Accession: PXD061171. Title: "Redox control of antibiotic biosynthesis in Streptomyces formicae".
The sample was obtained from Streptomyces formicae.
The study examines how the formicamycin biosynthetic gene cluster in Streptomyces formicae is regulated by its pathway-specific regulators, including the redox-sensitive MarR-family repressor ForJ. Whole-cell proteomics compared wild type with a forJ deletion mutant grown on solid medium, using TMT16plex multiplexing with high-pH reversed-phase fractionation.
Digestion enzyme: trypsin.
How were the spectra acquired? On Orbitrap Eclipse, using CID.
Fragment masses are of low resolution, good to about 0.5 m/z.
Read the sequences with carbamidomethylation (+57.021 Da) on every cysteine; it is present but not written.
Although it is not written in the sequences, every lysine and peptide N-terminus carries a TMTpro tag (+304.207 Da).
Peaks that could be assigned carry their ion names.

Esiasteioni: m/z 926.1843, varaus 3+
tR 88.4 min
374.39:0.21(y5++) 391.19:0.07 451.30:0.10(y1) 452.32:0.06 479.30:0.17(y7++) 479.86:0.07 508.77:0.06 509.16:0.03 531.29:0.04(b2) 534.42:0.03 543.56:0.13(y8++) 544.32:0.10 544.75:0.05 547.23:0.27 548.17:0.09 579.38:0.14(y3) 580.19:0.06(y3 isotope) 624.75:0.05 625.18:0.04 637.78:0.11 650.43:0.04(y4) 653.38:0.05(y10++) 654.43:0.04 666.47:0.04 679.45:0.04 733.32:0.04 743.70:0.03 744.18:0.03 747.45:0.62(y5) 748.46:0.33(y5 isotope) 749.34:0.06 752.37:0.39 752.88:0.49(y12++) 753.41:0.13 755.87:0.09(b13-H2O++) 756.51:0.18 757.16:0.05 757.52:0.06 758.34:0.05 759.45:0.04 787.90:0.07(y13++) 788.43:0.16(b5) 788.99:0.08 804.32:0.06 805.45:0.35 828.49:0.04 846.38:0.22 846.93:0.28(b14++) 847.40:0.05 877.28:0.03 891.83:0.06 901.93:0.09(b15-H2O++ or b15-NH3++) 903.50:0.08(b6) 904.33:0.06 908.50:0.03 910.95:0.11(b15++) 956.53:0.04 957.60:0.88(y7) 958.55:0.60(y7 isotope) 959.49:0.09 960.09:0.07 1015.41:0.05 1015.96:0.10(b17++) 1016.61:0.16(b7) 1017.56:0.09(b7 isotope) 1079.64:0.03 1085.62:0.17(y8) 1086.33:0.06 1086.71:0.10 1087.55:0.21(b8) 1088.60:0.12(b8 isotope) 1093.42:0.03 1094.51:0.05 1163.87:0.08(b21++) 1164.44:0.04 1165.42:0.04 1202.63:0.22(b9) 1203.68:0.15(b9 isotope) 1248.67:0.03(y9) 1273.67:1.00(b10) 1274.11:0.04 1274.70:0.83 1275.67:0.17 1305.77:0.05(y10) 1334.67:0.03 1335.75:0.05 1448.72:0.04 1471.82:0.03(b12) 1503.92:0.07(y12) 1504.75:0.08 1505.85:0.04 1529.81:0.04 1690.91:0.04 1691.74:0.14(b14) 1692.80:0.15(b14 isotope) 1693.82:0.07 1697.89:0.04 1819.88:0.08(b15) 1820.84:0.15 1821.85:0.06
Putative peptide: LLDAADLADAPTGYQPLPAGAK (99%)
Mods: only the fixed ones
Share of listed intensity explained: 58%
Bond coverage: 15 of 21
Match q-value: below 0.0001
Source protein: Ig-like domain repeat protein (KY5_5117, A0A291QFC0)
Residues: 287-308
Observed mass: 2775.531 Da
Residues the ladder does not order: L1-L2, D3-A5, P11-T12, P16-L17, G20-A21